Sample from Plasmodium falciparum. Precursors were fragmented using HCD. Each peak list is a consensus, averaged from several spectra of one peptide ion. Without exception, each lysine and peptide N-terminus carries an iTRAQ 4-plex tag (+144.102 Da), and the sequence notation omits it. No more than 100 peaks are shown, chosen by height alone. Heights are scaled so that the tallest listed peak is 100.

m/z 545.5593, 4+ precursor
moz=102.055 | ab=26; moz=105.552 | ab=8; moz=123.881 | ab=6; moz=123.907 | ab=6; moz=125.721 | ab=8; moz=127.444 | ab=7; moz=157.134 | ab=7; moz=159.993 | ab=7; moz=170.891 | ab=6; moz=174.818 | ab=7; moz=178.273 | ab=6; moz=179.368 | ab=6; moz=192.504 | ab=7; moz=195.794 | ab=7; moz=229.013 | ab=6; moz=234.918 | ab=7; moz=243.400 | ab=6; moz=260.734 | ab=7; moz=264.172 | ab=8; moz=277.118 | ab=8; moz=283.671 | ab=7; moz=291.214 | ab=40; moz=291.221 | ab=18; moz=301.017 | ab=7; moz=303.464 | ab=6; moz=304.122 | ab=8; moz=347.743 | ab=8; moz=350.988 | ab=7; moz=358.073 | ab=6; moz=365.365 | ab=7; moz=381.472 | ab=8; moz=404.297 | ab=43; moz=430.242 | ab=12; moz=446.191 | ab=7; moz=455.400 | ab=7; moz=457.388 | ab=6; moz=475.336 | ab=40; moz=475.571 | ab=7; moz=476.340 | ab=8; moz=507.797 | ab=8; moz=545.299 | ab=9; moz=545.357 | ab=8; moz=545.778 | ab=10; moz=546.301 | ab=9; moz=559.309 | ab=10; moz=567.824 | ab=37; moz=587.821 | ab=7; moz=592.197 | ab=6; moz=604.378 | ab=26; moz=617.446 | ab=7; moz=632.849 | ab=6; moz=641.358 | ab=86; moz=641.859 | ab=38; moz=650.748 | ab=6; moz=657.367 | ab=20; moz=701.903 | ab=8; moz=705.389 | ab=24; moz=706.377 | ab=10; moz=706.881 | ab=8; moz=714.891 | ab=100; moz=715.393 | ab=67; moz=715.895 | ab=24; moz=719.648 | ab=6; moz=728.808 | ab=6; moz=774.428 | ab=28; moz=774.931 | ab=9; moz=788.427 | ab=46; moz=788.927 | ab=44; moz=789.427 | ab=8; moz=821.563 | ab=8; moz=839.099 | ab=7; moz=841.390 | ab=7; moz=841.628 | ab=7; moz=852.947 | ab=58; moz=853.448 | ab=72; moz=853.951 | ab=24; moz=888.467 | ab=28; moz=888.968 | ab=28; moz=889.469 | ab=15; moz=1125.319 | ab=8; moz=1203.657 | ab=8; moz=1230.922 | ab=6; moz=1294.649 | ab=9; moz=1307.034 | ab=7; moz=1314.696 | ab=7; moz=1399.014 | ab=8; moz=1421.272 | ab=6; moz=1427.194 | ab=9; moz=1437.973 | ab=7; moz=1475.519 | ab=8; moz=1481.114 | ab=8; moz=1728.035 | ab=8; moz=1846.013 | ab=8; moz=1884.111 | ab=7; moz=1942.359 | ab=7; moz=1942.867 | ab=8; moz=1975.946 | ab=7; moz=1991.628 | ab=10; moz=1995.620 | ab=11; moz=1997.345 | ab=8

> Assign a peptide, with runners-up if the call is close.
LGDINLLNHFFFEALK
How sure: 99%

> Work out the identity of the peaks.
102.055 = immonium E, 277.118 = internal FE, 291.214 = y1, 404.297 = y2, 430.242 = b3, 475.336 = y3, 476.340 = y3 isotope, 559.309 = b9-17(2+), 567.824 = b9(2+), 604.378 = y4, 632.849 = b10-17(2+), 641.358 = b10(2+), 641.859 = b10(2+) isotope, 657.367 = b5, 705.389 = y10(2+), 706.377 = b11-17(2+), 706.881 = b11-17(2+) isotope, 714.891 = b11(2+), 715.393 = b11(2+) isotope, 715.895 = b11(2+) 2nd isotope, 788.427 = b12(2+), 788.927 = b12(2+) isotope, 789.427 = b12(2+) 2nd isotope, 852.947 = b13(2+), 853.448 = b13(2+) isotope, 853.951 = b13(2+) 2nd isotope, 888.467 = b14(2+), 888.968 = b14(2+) isotope, 889.469 = b14(2+) 2nd isotope